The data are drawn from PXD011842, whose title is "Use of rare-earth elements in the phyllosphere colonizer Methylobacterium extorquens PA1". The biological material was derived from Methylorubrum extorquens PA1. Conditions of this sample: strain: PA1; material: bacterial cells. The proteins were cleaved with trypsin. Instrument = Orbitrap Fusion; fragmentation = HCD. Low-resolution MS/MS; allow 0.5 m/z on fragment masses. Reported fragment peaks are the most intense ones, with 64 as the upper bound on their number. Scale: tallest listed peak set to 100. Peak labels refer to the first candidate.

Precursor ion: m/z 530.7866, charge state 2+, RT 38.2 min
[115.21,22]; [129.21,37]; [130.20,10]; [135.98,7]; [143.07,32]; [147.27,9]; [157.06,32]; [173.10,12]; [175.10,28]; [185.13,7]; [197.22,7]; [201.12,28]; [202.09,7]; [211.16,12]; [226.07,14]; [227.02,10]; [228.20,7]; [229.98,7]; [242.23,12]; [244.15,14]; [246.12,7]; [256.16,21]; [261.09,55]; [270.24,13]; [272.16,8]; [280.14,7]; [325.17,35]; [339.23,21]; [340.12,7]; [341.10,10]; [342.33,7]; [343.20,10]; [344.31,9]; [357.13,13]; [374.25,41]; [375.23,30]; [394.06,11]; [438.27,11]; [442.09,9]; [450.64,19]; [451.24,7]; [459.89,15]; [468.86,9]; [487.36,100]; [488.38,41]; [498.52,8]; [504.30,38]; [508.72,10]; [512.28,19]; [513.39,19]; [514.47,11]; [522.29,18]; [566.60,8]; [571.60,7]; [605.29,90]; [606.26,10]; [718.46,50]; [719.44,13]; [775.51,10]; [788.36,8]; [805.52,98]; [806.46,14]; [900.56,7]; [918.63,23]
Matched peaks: y1 +R = 175.10, y3 +AE = 375.23, y4 +E = 504.30, y5 +T = 605.29, y6 +L = 718.46, y7 +S = 805.52, y8 +L = 918.63, y8^2 = 459.89, b2 +AA = 143.07, b3 +L = 256.16, b4 +S = 343.20, y1-18 = 157.06, y7-17 = 788.36, y8-18 = 900.56, b4-18 = 325.17, b5-18 = 438.27, a2 = 115.21, y5+i = 606.26, y6+i = 719.44, y7+i = 806.46
Ranking:
* AALSLTEAER (0.99)
Modifications: none
Precursor error: +2.5 ppm
Protein: Glutamate--tRNA ligase 2 (gltX2, A9W982)
Residues: 125-134
Species: Methylorubrum extorquens